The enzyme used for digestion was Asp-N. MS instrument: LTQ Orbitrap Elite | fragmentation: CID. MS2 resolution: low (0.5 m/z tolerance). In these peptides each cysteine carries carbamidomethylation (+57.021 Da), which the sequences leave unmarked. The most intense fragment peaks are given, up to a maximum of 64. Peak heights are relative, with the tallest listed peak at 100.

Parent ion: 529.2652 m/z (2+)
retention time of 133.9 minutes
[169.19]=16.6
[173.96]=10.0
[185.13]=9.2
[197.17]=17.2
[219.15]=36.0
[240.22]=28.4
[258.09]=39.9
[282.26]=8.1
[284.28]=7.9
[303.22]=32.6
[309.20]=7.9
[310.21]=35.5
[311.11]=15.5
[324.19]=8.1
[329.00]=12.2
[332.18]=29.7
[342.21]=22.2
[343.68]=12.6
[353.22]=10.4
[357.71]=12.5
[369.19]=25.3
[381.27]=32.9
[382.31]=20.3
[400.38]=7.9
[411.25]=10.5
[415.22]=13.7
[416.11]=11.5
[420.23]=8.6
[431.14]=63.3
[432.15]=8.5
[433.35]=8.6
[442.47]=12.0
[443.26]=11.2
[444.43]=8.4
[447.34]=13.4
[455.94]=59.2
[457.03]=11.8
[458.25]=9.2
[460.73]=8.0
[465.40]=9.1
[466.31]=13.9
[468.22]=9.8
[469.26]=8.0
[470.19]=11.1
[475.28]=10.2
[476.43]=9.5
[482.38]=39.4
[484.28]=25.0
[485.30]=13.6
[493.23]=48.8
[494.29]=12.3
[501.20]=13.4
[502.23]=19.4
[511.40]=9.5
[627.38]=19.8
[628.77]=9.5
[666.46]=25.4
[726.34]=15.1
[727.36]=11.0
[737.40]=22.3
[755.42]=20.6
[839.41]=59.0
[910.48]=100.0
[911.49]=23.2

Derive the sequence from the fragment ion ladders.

The precursor at m/z 529.2652 with charge 2+ has a neutral mass of 1056.516 Da.

y ions, from the C-terminus, starting at water plus a proton (19.018):
y2 219.15: +200.13 = tentatively A + E, or L/I + S, or T + V, order unknown
y3 332.18: +113.03 = L/I
y 627.38: +295.20 = a gap of unknown composition
y 755.42: +128.04 = K/Q
Going from the last y ion to the whole peptide (MH+): 302.10 = a gap of unknown composition

b ladder as read from the N-terminus, with a proton (1.007) as the base:
b 173.96: +172.95 = a gap of unknown composition
b 303.22: +129.26 = E
b 431.14: +127.92 = K/Q
b 726.34: +295.20 = a gap of unknown composition
b 839.41: +113.07 = L/I
b 910.48: +71.07 = A
Delta (MH+ - H2O - last b): 129.03 = E

Combined: {172.95}E(K/Q){295.20}LAE. These steps give only the mass of each gap. L is written for L/I.

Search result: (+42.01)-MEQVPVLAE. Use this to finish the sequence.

(+42.01)-M accounts for the 172.95 gap (calc. 173.051).
VPV accounts for the 295.20 gap (calc. 295.190).
Peptide mass: 1056.516 Da (calculated).

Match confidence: 0.99
Interpreted peaks:
173.96 b1
219.15 y2
303.22 b2
332.18 y3
431.14 b3
432.15 b3 13C
627.38 y6
726.34 b6
737.40 y7-18
755.42 y7
839.41 b7
910.48 b8
911.49 b8 13C